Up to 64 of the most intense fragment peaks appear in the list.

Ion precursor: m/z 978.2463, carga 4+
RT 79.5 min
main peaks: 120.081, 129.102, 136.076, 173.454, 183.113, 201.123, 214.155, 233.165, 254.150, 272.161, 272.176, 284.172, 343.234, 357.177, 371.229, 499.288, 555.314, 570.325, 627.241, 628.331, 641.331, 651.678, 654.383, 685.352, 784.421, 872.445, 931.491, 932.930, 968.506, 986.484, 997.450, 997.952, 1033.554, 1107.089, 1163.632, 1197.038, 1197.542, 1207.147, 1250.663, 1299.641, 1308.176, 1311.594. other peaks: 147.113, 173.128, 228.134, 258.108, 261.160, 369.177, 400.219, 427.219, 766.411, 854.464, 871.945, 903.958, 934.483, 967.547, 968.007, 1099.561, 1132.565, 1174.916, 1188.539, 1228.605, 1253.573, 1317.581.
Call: VTAVQEGVFSNYDSSLFIPLTDKVAELC[Carbamidomethyl]GKPYAYK
Posterior probability: 0.99
Could also be: none
Modifications: carbamidomethylation on C28
Chemical formula: C179H273N41O55S
Precursor error: +0.4 ppm
Explained intensity: 73%
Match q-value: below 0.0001
Protein: Alanine--tRNA ligase (alaS, A0AA86AMV1)
Location: 228-262
Organism: Sulfurospirillum multivorans
Precursor neutral mass: 3908.956 Da
Stretches of unproven order: V1-T2, S10-N11, P19-L20, T21-V24, C28-K30, P31-Y34
Peak annotations:
mz,ion
120.081,Imm-F
129.102,y1-18
136.076,Imm-Y
147.113,y1
173.128,a2
183.113,b2-18
201.123,b2
228.134,int(VQ)
233.165,int(LF-28)
254.150,b3-18
258.108,int(QE)
261.160,int(LF)
272.161,b3
343.234,a4
357.177,int(VQE)
371.229,b4
400.219,int(TAVQ)
427.219,int(PLTD)
499.288,b5
555.314,int(PLTDK)
628.331,b6
641.331,y5
651.678,y17(3+)
654.383,int(PLTDKV)
685.352,b7
766.411,b8-18
784.421,b8
871.945,y15(2+)
872.445,y23(3+)
931.491,b9
968.007,y17-18(2+)
968.506,y17-17(2+)
986.484,y8
1033.554,y18(2+)
1099.561,y9
1107.089,y19(2+)
1132.565,b11
1163.632,y20(2+)
1207.147,y21(2+)
1228.605,y10
1250.663,y22(2+)
1299.641,y11
1308.176,y23(2+)

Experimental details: The study covers Sulfurospirillum multivorans and Sulfurospirillum cavolei NBRC 109482. The sample: material: cells; extract: crude extract, short SDS gel cleanup. Protease for the digest: trypsin. MS instrument: Orbitrap Fusion | fragmentation: HCD.